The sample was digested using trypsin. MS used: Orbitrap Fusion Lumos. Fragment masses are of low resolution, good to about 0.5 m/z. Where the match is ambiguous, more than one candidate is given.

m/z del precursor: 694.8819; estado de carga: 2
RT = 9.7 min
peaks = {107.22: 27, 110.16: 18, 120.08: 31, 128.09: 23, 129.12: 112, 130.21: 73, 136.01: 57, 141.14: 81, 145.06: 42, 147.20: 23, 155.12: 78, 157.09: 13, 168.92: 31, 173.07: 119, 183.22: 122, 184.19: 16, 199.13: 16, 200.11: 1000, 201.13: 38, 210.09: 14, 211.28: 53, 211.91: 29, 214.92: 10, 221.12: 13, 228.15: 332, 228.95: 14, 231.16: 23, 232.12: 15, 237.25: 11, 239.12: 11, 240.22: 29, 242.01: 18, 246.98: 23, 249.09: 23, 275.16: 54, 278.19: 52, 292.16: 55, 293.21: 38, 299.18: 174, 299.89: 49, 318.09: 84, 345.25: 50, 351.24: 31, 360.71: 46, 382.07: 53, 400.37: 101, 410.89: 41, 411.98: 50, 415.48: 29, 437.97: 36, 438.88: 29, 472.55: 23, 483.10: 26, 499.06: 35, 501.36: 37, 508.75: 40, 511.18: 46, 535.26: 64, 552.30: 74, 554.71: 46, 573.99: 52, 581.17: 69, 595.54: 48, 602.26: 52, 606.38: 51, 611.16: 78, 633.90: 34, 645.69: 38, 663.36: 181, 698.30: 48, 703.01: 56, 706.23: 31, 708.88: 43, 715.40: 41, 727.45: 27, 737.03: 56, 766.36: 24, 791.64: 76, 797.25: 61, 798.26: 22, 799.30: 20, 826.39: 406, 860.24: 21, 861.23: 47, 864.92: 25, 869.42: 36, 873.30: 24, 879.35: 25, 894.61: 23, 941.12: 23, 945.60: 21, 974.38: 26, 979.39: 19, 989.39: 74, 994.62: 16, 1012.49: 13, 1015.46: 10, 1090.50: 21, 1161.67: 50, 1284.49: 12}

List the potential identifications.
* NIATYYGAFIKK (confidence 99%)

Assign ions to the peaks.
ion	m/z
F immonium	120.08
y1-18	129.12
Y immonium	136.01
y1	147.20
a2	200.11
b2-18	210.09
b2	228.15
y2	275.16
b3	299.18
b4-18	382.07
b4	400.37
y5	606.38
y6	663.36
b7-17	766.36
y7	826.39
y8	989.39
y9	1090.50
y10	1161.67

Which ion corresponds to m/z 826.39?
m/z 826.39 represents y7, namely the last 7 residues (YGAFIKK), charge 1+.

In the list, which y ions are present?
y1, y2, y5, y6, y7, y8, y9 and y10.

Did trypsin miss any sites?
Yes: after K11 (1 in all).

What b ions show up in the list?
b2, b3 and b4.